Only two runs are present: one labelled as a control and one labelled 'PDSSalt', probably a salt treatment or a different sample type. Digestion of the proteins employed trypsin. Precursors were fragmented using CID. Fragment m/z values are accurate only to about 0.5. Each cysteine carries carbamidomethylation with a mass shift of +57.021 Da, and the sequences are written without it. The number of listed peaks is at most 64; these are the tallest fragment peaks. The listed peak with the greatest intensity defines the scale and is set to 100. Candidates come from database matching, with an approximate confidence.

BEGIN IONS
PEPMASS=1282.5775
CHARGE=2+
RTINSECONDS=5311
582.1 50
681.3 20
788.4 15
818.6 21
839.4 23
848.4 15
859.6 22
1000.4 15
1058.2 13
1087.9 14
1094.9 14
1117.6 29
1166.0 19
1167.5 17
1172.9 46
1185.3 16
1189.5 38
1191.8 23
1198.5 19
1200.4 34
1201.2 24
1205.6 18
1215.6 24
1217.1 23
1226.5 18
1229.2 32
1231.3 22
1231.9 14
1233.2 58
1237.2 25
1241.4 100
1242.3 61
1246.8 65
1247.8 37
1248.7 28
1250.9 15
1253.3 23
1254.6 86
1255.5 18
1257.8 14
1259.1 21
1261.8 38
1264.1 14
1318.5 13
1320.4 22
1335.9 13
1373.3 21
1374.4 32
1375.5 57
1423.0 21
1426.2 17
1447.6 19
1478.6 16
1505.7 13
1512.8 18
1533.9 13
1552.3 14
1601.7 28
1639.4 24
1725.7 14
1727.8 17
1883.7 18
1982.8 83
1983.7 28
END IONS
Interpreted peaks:
582.1  y6
681.3  y7
839.4  y9
1117.6  y11
1189.5  b11
1246.8  y12
1247.8  y12 13C
1318.5  b12
1375.5  y13
1447.6  b13
1725.7  b15
1883.7  b17
1982.8  b18
1983.7  b18 13C
Match: DFPVPYVNSAVEEDYSAVGGGYTQ
ID confidence: 0.90
Alternatives: -
Formula: C115H162N26O41
Precursor mass error: +0.5 ppm
Bond coverage: 6 of 23
Observed mass: 2563.140 Da
Stretches of unproven order: D1-V11, D14-Y15, S16-A17, G19-Q24